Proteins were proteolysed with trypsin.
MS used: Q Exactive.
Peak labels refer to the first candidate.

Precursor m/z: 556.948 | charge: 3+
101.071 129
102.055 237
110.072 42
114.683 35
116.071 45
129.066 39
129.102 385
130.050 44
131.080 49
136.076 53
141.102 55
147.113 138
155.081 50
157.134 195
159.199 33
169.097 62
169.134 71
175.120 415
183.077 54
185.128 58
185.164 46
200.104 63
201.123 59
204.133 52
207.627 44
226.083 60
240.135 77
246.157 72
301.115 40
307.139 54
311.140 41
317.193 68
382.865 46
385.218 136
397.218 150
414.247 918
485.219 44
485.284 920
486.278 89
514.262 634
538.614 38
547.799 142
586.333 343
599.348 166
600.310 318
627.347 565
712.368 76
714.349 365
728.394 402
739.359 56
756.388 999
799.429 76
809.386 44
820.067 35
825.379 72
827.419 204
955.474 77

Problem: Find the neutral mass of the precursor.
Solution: Neutral mass = 3 × (m/z − 1.00728) = 1667.822 Da.

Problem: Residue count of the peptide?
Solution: It contains 15 residues.

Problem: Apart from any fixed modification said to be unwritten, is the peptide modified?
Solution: The answer is no.

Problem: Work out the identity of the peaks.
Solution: 101.07 Q immonium; 102.06 E immonium; 141.10 internal AP-CO; 169.10 internal AP; 175.12 y1; 200.10 internal AQ; 207.63 y4++; 240.14 internal APA; 246.16 y2; 301.12 internal NDA; 317.19 y3; 385.22 b3; 397.22 y4-NH3; 414.25 y4; 485.28 y5; 514.26 b4; 599.35 a5; 600.31 y6; 627.35 b5; 714.35 y7; 728.39 a6; 739.36 b6-NH3; 756.39 b6; 799.43 a7; 825.38 y8-NH3; 827.42 b7; 955.47 b8

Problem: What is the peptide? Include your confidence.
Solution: RVEELEAQNDAPAAR (99%)

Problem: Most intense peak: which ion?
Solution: At m/z 756.388: b6, corresponding to the first 6 residues (RVEELE), charge 1+.

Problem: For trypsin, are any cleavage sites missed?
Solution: Missed sites: 1, after R1.

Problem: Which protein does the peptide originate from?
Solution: Hsc70 cochaperone (NCU10273, A7UWE4), residues 228 to 242.

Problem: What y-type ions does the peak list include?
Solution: y1, y2, y3, y4, y5, y6 and y7.